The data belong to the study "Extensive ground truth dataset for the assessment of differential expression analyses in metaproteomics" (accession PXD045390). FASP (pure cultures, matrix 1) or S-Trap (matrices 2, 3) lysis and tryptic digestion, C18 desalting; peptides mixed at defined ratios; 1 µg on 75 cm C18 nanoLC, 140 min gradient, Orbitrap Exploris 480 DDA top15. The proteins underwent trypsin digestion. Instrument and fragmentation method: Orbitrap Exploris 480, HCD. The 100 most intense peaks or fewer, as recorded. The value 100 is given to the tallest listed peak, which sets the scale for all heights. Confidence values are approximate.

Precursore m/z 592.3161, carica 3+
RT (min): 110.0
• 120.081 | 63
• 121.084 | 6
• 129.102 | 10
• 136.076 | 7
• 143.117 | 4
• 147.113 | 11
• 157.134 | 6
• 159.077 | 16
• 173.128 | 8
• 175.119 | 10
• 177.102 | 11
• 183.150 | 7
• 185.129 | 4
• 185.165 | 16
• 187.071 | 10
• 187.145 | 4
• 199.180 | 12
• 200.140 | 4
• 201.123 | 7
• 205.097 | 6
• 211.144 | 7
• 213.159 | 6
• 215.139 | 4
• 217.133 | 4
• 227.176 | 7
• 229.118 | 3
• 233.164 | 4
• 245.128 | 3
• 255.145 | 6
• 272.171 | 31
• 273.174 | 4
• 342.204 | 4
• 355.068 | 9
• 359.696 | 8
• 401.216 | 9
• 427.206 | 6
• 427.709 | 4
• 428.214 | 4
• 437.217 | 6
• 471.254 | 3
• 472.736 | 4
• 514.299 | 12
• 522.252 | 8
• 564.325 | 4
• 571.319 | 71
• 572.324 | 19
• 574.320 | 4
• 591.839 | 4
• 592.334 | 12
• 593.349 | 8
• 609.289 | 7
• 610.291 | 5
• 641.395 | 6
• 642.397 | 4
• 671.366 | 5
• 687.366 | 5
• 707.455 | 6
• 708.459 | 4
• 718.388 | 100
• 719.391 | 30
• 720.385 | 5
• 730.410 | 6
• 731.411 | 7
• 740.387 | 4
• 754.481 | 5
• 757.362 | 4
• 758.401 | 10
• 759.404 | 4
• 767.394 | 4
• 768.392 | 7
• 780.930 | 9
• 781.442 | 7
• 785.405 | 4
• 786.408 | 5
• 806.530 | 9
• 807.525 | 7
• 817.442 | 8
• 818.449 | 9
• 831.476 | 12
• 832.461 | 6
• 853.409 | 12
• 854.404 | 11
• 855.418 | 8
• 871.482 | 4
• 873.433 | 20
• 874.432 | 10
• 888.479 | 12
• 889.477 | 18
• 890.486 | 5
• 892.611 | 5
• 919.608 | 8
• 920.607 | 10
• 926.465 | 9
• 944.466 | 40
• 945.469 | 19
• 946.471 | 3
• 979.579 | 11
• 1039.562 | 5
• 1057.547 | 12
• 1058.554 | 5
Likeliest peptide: DAGKVSLSDAIFGLEPR
Probability: 99%
Alternatives: none close
Formula: C78H127N21O26
Calculated monoisotopic mass: 1773.9261 Da
Error: +0.2 ppm
Explained intensity: 59%
Cleavages seen: 12 of 16
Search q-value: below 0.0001
Observed mass: 1773.926 Da
Stretches of unproven order: D1-A2, G3-V5, S6-L7
Explained peaks: 718.388 y6 | 571.319 y5 | 120.081 immonium F | 944.466 b10 | 272.171 y2 | 719.391 y6 isotope | 873.433 b9 | 945.469 b10 isotope | 572.324 y5 isotope | 159.077 a2 | 514.299 y4 | 1057.547 b11 | 831.476 y7 | 177.102 internal FG-CO | 187.071 b2 | 874.432 b9 isotope | 758.401 b8 | 175.119 y1 | 401.216 y3 | 926.465 b10-H2O | 359.696 y6++ | 173.128 internal SL-CO | 201.123 internal SL | 255.145 y2-NH3 | 205.097 internal FG | 437.217 b9++ | 157.134 internal AI-CO | 121.084 immonium F isotope | 671.366 b7 | 1058.554 b11 isotope | 472.736 b10++ | 759.404 b8 isotope | 185.129 internal AI | 273.174 y2 isotope | 740.387 b8-H2O | 471.254 b5 | 946.471 b10 2nd isotope
Likely co-fragmented peptide: LLDIDNTVASGVENIAK, charge 3, m/z 591.32; its peaks: 147.113 y1 | 227.176 b2 | 342.204 b3 | 574.320 y5 | 730.410 y7 | 785.405 b7 | 817.442 y8 | 888.479 y9